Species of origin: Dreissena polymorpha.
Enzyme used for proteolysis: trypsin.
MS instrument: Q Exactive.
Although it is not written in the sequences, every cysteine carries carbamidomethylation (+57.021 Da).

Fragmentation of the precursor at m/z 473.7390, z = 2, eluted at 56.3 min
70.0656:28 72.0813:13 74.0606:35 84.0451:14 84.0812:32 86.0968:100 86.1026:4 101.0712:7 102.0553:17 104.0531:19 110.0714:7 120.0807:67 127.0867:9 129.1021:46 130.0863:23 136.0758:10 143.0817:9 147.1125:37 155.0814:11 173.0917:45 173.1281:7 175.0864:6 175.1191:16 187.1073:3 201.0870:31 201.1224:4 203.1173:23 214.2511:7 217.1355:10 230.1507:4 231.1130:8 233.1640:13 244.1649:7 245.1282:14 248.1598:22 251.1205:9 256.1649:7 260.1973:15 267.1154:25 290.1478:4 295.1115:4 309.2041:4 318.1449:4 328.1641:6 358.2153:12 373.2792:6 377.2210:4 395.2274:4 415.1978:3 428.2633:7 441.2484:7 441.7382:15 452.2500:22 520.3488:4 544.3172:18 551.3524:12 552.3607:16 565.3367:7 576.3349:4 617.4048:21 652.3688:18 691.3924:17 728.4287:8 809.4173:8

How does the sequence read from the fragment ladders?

The neutral mass is 945.463 Da for the 2+ precursor at m/z 473.7390.

y ladder, read from the C-terminal end, beginning with water plus a proton (19.018):
y1 147.1125: +128.0947 = K
y2 248.1598: +101.0473 = T
y3 395.2274: +147.0676 = F
y4 452.2500: +57.0226 = G
y5 565.3367: +113.0867 = L/I
y6 652.3688: +87.0321 = S
Interval from the last y ion to the full peptide (MH+): 294.10 = perhaps F + M(+15.99), or M + Y (order unknown)

What the steps support is [294.10]SLGFTK; they leave the rest open. L = Leu or Ile.

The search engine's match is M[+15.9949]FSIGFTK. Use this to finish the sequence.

M[+15.9949]F accounts for the 294.10 gap (calc. 294.104).
Peptide mass: 945.463 Da (calculated).

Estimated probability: 0.99
Fragment assignments:
imm. L/I	86.10
imm. F	120.08
y1-H2O	129.10
y1	147.11
imm. T	74.06
imm. K-NH3	84.08
a2	267.12
y1-NH3	130.09
y2	248.16
y4	452.25
imm. M	104.05
y6	652.37
precursor-CH4SO++	441.74
b2-CH4SO	231.11
y5	565.34
y2-H2O	230.15
y3	395.23
b2	295.11
y3-H2O	377.22
b3-CH4SO	318.14